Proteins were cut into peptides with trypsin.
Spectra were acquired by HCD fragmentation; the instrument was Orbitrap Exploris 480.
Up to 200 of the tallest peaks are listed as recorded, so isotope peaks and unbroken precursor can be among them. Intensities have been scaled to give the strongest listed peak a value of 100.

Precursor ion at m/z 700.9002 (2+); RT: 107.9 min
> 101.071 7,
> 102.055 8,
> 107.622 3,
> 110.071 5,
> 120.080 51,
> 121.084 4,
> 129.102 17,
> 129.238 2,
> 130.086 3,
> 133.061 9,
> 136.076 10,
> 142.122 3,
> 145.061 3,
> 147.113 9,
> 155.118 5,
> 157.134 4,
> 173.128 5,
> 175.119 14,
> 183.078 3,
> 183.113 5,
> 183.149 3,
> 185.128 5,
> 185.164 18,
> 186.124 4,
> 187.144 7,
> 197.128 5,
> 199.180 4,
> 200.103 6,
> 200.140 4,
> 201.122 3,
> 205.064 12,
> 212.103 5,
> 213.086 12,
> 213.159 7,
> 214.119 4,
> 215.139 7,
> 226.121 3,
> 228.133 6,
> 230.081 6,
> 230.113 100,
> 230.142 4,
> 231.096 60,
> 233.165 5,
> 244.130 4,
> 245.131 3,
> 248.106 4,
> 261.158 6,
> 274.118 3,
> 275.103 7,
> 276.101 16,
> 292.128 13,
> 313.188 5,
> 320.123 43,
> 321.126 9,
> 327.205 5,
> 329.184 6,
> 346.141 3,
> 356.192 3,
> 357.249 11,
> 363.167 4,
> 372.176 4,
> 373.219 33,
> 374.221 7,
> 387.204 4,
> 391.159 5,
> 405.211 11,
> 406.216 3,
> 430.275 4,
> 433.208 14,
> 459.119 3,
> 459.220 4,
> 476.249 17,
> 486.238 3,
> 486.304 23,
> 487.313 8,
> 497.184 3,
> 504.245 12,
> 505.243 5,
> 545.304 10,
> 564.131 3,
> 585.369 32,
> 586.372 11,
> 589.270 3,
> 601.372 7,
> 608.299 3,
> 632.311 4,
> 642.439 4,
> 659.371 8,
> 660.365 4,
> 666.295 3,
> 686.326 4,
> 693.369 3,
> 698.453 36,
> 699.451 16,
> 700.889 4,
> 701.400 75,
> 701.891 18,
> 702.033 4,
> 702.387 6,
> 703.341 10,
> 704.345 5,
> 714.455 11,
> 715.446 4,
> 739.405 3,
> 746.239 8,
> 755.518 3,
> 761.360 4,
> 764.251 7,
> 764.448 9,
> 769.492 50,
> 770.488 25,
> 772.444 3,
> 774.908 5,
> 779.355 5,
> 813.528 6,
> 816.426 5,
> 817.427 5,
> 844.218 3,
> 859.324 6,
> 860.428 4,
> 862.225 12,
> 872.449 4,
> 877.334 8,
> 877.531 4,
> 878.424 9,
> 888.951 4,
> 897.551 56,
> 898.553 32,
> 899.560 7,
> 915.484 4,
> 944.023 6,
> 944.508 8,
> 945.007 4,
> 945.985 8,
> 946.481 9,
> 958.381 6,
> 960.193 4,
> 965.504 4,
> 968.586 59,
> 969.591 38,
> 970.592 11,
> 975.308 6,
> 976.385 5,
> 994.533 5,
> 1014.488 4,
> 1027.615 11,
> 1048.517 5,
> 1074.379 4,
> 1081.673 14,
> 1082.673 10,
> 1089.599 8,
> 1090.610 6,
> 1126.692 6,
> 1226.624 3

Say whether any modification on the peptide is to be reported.
Yes; deamidation on N1.

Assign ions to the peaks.
ion	m/z
imm(Q)	101.071
imm(F)	120.080
imm(F) M+1	121.084
a2	145.061
int LA-CO	157.134
y1	175.119
int LA	185.128
int IV-CO	185.164
int AQ	200.103
int IV	213.159
int FL-CO	233.165
int FL	261.158
a3	292.128
int LAQ	313.188
b3	320.123
b3 M+1	321.126
y3-NH3	356.192
y3	373.219
y3 M+1	374.221
a4	405.211
a4 M+1	406.216
b4	433.208
a5	476.249
b5-H2O	486.238
y4	486.304
b5	504.245
y5	585.369
y5 M+1	586.372
y6	698.453
y6 M+1	699.451
b7	703.341
b7 M+1	704.345
y7	769.492
b8	816.426
y8	897.551
y8 M+1	898.553
y8 M+2	899.560
b9	915.484
y9	968.586
y9 M+1	969.591
y9 M+2	970.592
y10	1081.673
y10 M+1	1082.673

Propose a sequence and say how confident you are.
- N[Deamidated]GFLAQAIVLPTR (0.98)